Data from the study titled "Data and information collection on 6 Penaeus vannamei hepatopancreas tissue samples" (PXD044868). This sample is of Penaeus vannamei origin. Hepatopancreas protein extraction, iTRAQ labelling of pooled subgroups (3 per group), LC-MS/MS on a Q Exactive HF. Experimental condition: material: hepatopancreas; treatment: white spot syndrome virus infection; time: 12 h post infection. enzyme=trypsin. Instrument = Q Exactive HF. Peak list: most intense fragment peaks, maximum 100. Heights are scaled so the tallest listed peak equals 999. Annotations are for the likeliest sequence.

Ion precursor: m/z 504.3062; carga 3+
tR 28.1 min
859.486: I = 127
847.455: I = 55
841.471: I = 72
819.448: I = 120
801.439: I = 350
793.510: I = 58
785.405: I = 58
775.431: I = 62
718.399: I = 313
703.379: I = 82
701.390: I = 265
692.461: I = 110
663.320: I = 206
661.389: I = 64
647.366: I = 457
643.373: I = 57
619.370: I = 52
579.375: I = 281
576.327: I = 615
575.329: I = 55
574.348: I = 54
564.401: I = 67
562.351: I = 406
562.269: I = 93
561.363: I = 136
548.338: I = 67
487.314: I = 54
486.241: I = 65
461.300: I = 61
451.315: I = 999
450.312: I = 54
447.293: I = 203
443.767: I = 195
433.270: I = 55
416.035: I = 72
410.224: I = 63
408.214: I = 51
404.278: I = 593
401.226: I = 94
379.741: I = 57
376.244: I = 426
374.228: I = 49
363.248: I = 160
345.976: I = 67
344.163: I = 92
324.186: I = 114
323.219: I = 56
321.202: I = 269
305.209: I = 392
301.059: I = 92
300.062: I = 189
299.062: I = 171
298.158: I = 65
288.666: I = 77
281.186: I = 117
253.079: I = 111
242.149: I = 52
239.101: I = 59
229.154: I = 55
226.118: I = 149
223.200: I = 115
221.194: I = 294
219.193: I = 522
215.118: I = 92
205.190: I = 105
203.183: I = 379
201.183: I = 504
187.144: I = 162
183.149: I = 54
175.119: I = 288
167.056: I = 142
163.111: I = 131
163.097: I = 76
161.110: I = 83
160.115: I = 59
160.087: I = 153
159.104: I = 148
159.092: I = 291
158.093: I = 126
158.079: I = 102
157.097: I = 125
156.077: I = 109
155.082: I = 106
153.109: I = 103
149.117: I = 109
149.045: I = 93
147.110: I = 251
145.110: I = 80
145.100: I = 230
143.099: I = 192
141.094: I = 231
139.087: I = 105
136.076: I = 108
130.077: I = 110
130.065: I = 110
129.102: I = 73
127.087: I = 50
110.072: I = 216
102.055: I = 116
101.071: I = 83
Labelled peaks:
101.071,Imm-Q
102.055,Imm-E
305.209,tag ion
376.244,b1
447.293,b2
451.315,y1
548.338,a3
561.363,y2-18
562.351,y2-17
576.327,b3
579.375,y2
619.370,a4
647.366,b4
692.461,y3
718.399,b5
793.510,y4
801.439,b6-18
819.448,b6
Call: (itraq8)-AAEAATLQK(itraq8)
Est. probability: 0.99
Modified residues: an iTRAQ 8-plex tag on the N-terminus and an iTRAQ 8-plex tag on K9; Elemental formula: C52[13C]14H115N17[15N]2O20; Monoisotopic mass: 1509.8976 Da; Error: -0.6 ppm; Bonds covered: 8 of 8; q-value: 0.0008; Protein's organism: Penaeus vannamei; Residues whose order the peaks leave open: none